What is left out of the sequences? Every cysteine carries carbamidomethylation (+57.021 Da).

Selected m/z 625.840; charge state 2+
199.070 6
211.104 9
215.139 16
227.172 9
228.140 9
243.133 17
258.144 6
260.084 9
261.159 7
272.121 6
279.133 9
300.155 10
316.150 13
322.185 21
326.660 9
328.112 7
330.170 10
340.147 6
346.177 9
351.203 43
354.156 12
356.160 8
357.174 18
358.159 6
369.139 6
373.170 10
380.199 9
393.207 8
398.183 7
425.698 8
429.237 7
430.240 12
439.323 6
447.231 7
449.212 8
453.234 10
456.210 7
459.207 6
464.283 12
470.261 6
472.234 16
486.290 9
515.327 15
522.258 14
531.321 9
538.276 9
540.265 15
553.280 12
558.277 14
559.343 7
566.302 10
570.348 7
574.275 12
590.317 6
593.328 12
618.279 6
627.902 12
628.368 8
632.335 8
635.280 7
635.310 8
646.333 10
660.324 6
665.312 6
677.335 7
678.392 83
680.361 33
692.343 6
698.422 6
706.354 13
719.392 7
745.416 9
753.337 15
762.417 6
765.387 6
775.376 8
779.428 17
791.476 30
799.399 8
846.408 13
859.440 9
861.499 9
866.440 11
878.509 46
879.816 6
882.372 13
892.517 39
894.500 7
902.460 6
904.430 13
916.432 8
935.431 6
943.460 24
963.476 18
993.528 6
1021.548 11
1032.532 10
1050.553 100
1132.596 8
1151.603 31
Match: VTGDSIYNLLR
Estimated confidence: 99%
Elemental formula: C55H91N15O18; Calculated monoisotopic mass: 1249.6667 Da; Share of listed intensity explained: 28%; Backbone bonds with an ion: 8 of 10; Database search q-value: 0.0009; Protein match: Peptidyl-prolyl cis-trans isomerase CYP57 (CYP57, Q6Q152); Taxon: Arabidopsis thaliana; Observed mass: 1249.665 Da
Assigned peaks: 258.14 [b3]; 316.15 [DSI internal]; 373.17 [b4]; 515.33 [y4]; 678.39 [y5]; 791.48 [y6]; 878.51 [y7]; 963.48 [b9]; 993.53 [y8]; 1050.55 [y9]; 1151.60 [y10]
Probably co-isolated: VQEIVSEIFGK (2+), giving 351.20 [y3]; 357.17 [b3]; 464.28 [y4]; 470.26 [b4]; 593.33 [y5]; 680.36 [y6]; 779.43 [y7]; 892.52 [y8]; 1021.55 [y9]

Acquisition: Species of origin: Arabidopsis thaliana. Experimental condition: extract: IgG bead affinity purification, in-gel tryptic digest. Digestion protease: trypsin. Note that the instrument was maXis.